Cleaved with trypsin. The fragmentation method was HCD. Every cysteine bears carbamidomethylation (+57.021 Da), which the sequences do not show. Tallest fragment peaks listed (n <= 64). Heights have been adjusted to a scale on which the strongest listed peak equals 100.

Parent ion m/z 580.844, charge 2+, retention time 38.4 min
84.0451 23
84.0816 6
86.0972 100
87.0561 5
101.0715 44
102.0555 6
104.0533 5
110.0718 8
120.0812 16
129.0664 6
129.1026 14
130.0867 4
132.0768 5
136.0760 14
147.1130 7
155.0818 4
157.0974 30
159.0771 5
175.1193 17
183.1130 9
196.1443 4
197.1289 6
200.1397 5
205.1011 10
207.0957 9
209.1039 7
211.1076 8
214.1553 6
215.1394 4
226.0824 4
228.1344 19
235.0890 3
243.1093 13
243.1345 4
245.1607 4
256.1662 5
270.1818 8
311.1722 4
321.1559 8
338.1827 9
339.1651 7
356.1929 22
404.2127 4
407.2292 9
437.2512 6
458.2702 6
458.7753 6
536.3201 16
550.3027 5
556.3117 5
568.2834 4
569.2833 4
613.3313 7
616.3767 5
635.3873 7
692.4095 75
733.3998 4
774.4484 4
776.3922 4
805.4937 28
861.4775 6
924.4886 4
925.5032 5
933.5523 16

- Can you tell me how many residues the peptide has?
  It contains 10 residues.

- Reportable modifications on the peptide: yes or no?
  None.

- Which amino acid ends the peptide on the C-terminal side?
  Arginine, R.

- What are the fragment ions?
  175.1193: y1 +R; 338.1827: y2 +Y; 437.2512: y3 +V; 536.3201: y4 +V; 635.3873: y5 +V; 692.4095: y6 +G; 805.4937: y7 +I; 933.5523: y8 +Q; 228.1344: b2 +LN; 356.1929: b3 +Q; 321.1559: y2-NH3; 211.1076: b2-NH3; 339.1651: b3-NH3; 200.1397: a2; 129.1026: internal GV-CO; 157.0974: internal GV; 243.1093: internal NQ; 256.1662: internal GVV; 270.1818: internal IGV; 84.0451: immonium Q-NH3; 86.0972: immonium L/I; 87.0561: immonium N; 101.0715: immonium Q; 136.0760: immonium Y

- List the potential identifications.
  #1 LNQIGVVVYR (prob. 99%)

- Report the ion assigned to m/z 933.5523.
  The signal at m/z 933.5523 corresponds to y8, namely the last 8 residues (QIGVVVYR), charge 1+.

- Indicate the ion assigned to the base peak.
  The m/z 86.0972 peak is immonium L/I, meaning the immonium ion of leucine or isoleucine.